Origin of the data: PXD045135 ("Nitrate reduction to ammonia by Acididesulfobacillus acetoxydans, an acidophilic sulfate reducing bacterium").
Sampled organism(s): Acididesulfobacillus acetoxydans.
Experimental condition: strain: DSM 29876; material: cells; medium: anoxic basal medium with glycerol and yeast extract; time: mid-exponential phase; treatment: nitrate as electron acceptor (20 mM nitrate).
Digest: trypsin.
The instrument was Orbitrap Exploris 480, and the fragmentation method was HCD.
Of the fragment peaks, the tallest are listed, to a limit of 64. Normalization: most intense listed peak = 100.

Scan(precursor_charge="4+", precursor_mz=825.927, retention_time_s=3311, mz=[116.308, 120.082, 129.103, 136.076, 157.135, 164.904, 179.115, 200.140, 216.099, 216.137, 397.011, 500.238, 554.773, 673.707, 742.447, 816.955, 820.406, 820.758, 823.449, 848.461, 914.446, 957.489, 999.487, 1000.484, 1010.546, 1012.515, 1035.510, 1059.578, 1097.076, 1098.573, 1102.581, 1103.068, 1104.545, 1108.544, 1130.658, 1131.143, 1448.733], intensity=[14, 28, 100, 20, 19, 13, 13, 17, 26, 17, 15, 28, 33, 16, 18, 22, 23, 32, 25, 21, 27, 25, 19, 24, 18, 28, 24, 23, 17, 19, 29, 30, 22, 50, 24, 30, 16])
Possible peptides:
  AKFEEAWHVPLNPKPGFMIPDMFEAAISK (toss-up, 60%)
  none of these (toss-up, 40%)
Observed mass: 3299.679 Da
Peak labels: 120.082 immonium F; 129.103 y1-18; 200.140 b2; 216.137 y2-18; 500.238 b8^2; 554.773 y10^2; 999.487 b8; 1097.076 b19^2; 1108.544 y10